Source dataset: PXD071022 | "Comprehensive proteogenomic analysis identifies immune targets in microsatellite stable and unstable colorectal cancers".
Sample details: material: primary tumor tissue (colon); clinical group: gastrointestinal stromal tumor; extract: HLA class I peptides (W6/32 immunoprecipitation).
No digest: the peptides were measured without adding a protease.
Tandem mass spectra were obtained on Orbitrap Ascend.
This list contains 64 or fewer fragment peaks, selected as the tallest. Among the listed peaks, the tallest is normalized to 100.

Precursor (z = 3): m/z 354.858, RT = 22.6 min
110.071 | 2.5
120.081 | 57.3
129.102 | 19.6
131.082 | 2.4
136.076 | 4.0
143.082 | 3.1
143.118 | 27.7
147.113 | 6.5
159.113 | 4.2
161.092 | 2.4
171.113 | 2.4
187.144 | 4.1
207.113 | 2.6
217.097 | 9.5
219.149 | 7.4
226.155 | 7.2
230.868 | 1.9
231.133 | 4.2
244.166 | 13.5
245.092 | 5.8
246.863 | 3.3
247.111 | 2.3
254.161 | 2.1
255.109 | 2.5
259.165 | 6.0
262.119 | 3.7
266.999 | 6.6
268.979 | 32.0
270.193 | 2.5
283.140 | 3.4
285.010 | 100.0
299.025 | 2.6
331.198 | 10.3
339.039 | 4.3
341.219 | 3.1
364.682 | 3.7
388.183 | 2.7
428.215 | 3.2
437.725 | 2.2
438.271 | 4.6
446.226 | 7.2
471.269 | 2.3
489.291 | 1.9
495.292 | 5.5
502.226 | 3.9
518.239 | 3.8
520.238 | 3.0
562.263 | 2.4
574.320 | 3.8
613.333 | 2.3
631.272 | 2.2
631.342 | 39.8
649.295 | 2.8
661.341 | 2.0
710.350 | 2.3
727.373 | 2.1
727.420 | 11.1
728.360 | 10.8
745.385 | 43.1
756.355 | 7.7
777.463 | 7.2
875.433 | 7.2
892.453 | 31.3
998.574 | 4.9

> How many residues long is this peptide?
Length: 10 residues.

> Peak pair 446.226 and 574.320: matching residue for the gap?
The difference is 128.094, which corresponds to lysine (K), residue mass 128.095.

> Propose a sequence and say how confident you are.
AVFNGKDSPK
Match confidence: secure

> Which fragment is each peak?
{"immonium F": 120.081, "y7": 745.385, "y6": 631.342, "y8": 892.453, "a2": 143.118, "y1-H2O": 129.102, "y2": 244.166, "y7-NH3": 728.360, "y3": 331.198, "y2-H2O": 226.155, "y8-NH3": 875.433, "y4": 446.226, "y1": 147.113, "y5": 574.320, "y7-NH3^2": 364.682, "int FN": 262.119, "y4-H2O": 428.215, "int GKDS": 388.183, "b2": 171.113, "y6-H2O": 613.333, "y8-H2O^2": 437.725, "y7-H2O": 727.373}

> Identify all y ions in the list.
y1, y2, y3, y4, y5, y6, y7 and y8.

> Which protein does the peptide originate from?
Protein GREB1 (GREB1, Q4ZG55), residues 273 to 282.